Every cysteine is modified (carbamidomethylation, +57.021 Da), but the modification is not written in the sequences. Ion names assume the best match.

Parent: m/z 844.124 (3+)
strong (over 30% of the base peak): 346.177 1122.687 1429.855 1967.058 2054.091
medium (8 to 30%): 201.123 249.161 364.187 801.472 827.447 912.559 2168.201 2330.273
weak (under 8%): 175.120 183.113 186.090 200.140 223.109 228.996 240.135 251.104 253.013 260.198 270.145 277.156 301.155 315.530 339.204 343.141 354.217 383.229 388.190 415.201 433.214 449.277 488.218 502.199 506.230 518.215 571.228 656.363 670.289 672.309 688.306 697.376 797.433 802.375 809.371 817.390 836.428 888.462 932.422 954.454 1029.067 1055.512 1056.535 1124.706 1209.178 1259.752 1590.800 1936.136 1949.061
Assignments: 260.198 y2 +LK, 912.559 y8, 1122.687 y10 +PL, 1259.752 y11 +H, 1967.058 y18, 2054.091 y19 +S, 201.123 b2 +IS, 364.187 b3 +Y, 1949.061 y18-H2O, 183.113 b2-H2O, 346.177 b3-H2O, 223.109 SY-CO internal, 249.161 YL-CO internal, 251.104 SY internal, 277.156 YL internal
Candidate sequences:
- ISYLSPSSSFTTHPLPLNQTVLK | very likely
Elemental formula: C116H184N28O35; Share of listed intensity explained: 61%; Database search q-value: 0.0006; Organism: Nematostella vectensis; Stretches of unproven order: I1-S2, P6-T12, P14-L15, P16-V21, L22-K23

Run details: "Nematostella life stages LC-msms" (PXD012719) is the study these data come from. The origin of the sample is Nematostella vectensis. The protease used was trypsin. Measurements were performed with Q Exactive as the instrument. Note that fragments of known charge are reported as if singly charged.